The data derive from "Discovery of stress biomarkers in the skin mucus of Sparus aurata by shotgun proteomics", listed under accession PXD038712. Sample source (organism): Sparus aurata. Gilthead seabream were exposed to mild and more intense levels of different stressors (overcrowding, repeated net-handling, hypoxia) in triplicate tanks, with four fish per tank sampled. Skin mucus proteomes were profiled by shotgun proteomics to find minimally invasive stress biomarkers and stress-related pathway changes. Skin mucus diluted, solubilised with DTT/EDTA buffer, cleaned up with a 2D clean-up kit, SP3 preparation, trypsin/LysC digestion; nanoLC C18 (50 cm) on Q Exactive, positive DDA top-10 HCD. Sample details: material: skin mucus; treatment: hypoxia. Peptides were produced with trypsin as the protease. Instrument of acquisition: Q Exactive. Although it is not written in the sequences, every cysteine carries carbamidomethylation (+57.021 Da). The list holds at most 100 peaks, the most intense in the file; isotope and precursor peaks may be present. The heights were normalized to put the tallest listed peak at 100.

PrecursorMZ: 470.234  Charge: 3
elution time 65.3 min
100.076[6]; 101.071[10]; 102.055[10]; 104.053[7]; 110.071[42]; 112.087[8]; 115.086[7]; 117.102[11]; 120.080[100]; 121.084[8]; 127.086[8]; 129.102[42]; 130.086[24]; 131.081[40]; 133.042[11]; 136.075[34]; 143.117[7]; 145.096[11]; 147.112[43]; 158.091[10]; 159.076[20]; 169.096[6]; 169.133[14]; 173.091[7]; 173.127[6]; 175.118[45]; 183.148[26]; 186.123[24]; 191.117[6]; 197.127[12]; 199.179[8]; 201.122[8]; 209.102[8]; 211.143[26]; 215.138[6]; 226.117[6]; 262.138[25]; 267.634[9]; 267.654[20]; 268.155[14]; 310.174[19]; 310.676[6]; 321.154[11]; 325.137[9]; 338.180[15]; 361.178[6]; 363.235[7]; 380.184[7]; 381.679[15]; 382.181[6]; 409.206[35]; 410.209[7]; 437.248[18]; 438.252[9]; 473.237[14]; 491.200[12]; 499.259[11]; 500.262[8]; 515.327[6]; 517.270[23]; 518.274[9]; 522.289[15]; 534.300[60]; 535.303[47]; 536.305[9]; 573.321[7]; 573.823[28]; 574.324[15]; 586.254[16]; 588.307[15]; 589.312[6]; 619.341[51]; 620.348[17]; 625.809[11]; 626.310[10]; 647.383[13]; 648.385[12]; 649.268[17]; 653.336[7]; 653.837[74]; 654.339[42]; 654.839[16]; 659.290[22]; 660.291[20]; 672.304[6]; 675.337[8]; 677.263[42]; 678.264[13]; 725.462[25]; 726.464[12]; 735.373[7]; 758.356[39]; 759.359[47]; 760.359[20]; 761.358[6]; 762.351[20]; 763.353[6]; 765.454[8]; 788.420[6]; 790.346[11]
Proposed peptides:
1) SADRSCLPLFDK, probability 99%
Chemical formula: C60H97N17O20S
Matched intensity: 34%
Bonds covered: 7 of 11
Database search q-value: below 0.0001
Species: Sparus aurata
Neutral mass: 1407.680 Da
Stretches of unproven order: S1-A2, D3-C6
Assignments:
m/z 120.080: immonium F
m/z 619.341: y5
m/z 147.112: y1
m/z 677.263: b6
m/z 129.102: y1-H2O
m/z 131.081: a2
m/z 409.206: y3
m/z 262.138: y2
m/z 130.086: y1-NH3
m/z 159.076: b2
m/z 762.351: a7
m/z 310.174: y5++
m/z 649.268: a6
m/z 620.348: y5 isotope
m/z 522.289: y4
m/z 473.237: int(PLFD)
m/z 678.264: b6 isotope
m/z 133.042: immonium C(cam)
m/z 790.346: b7
m/z 625.809: y10++
m/z 626.310: y10++ isotope
m/z 121.084: immonium F isotope
m/z 112.087: immonium R-NH3
m/z 410.209: y3 isotope
m/z 310.676: y5++ isotope
m/z 763.353: a7 isotope